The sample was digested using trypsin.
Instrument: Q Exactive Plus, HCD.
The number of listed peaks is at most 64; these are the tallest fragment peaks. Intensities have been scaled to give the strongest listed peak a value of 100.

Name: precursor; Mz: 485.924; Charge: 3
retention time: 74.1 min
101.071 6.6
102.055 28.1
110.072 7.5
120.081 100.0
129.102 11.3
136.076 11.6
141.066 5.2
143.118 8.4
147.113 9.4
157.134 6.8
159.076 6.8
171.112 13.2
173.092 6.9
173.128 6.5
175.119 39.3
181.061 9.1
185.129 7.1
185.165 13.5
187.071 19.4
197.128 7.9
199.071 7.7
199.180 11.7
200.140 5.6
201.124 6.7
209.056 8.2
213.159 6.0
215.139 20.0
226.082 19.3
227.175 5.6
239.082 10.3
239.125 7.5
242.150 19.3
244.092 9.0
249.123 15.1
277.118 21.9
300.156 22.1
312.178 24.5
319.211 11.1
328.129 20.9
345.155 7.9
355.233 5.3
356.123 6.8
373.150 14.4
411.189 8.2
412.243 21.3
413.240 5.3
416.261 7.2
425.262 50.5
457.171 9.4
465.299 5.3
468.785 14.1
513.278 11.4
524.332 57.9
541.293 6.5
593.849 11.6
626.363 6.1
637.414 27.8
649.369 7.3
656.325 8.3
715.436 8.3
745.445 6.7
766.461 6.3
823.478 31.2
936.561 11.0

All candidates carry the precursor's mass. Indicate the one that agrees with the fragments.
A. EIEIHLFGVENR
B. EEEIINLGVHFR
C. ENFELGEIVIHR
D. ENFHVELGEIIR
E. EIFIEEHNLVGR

C, ENFELGEIVIHR. Count the b and y ions that match: 1 for A, 1 for B, 12 for C, 2 for D and 1 for E.

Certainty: near certain
Assignments: 102.055 (a1); 110.072 (imm H); 120.081 (imm F); 143.118 (internal LG-CO); 159.076 (internal GE-CO); 171.112 (internal LG); 175.119 (y1); 185.165 (internal IV-CO); 187.071 (internal GE); 213.159 (internal IV); 226.082 (b2-H2O); 244.092 (b2); 249.123 (internal FE-CO); 277.118 (internal FE); 300.156 (internal ELG); 312.178 (y2); 319.211 (y5++); 373.150 (b3-H2O); 412.243 (y7++); 413.240 (internal LGEI); 425.262 (y3); 468.785 (y8++); 524.332 (y4); 637.414 (y5); 766.461 (y6); 823.478 (y7); 936.561 (y8)